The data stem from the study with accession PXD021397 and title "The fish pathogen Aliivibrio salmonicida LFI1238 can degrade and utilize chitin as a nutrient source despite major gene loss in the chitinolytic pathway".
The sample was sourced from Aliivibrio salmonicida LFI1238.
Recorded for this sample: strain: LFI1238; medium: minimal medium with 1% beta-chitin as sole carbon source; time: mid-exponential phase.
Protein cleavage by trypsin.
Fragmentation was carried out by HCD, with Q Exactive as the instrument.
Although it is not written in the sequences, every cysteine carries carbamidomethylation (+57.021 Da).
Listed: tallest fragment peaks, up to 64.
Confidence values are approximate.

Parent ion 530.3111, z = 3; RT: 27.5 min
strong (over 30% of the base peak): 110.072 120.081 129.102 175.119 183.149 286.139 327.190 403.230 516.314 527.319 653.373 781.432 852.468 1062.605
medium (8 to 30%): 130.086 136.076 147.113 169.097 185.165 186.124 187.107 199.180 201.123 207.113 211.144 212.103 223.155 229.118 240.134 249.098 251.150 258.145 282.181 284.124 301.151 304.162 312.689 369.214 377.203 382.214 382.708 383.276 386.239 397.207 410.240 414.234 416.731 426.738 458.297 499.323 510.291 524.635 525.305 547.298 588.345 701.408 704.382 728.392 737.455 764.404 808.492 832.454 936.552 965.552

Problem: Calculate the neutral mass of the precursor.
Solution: Mass (neutral) 1587.911 Da, computed as (m/z − 1.00728) × 3.

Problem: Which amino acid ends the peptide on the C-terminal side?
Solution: The residue is arginine (R).

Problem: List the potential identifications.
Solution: KGDIIPLAQHLVER (0.99)

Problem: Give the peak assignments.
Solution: 1062.605 is y9; 653.373 is y5; 516.314 is y4; 110.072 is immonium H; 175.119 is y1; 527.319 is b5; 286.139 is internal-GDI; 403.230 is y3; 852.468 is y7; 327.190 is y5 2+; 183.149 is internal-IP-CO; 781.432 is y6; 211.144 is internal-IP; 301.151 is b3; 737.455 is b7; 201.123 is internal-DI-CO; 312.689 is b6 2+; 229.118 is internal-DI; 414.234 is b4; 426.738 is y7 2+; 499.323 is a5; 524.635 is prec-NH3 3+; 284.124 is b3-NH3; 808.492 is b8; 936.552 is b9; 282.181 is internal-PLA; 186.124 is b2; 169.097 is b2-NH3; 382.214 is y6-H2O 2+; 965.552 is y8; 304.162 is y2; 251.150 is internal-HL; 397.207 is b4-NH3; 510.291 is b5-NH3; 382.708 is y6-NH3 2+; 588.345 is y10 2+; 410.240 is internal-PLAQ; 764.404 is y6-NH3; 547.298 is internal-PLAQH; 223.155 is internal-HL-CO; 386.239 is a4

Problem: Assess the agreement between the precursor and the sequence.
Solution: With a calculated m/z of 530.3105, the error comes to +1.1 ppm.